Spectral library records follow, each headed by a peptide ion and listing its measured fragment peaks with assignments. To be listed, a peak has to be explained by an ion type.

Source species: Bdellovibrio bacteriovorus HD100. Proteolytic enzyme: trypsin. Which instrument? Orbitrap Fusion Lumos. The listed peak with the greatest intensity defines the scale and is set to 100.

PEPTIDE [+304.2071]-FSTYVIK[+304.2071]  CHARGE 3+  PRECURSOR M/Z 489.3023
136.075/48% <Y immonium>
305.213/10% <tag ion>
424.288/5% <a1>
451.319/100% <y1>
452.282/16% <b1>
521.304/8% <b2-H2O>
539.314/15% <b2>
564.403/64% <y2>
612.367/8% <a3>
622.351/41% <b3-H2O>
640.361/63% <b3>
663.473/9% <y3>
775.429/19% <a4>
785.415/14% <b4-H2O>
803.424/48% <b4>
874.499/2% <a5>
902.495/8% <b5>
Estimated probability: 98%